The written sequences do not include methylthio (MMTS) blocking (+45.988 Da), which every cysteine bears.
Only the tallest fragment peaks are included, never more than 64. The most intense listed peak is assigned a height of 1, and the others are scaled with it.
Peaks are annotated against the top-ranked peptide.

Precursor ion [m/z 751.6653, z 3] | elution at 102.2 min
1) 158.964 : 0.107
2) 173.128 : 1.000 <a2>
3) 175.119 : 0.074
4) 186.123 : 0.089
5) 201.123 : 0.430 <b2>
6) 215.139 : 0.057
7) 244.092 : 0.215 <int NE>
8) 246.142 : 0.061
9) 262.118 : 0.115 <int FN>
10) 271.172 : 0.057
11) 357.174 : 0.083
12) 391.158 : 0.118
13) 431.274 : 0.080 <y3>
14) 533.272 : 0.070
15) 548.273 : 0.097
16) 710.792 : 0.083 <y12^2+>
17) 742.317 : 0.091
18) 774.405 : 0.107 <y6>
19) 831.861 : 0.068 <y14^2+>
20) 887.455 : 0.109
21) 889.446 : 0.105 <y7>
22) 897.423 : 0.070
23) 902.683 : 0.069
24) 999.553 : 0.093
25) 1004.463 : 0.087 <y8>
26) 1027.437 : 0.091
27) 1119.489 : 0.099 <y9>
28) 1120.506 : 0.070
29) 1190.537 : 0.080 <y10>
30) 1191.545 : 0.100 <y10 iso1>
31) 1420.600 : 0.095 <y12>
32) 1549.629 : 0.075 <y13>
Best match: TVFNELEDDADDDDEVRQK
Estimated confidence: firm
Formula: C92H141N25O41
Calculated monoisotopic mass: 2251.9717 Da
Precursor error: +1.1 ppm
Matched intensity: 66%
From protein: Glutamine sensor PIB2 (PIB2, P53191)
Protein positions: 188-206
Species: Saccharomyces cerevisiae
Precursor neutral mass: 2251.974 Da
Residues whose order the peaks leave open: T1-V2, F3-E5, D14-V16, R17-K19

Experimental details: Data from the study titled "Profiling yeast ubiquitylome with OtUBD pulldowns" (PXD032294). The sample was taken from Saccharomyces cerevisiae. Experimental condition: material: whole cell lysate, affinity pulldown eluate; medium: YPD; time: mid-exponential phase. The digestion used trypsin. Acquisition was done on Q Exactive.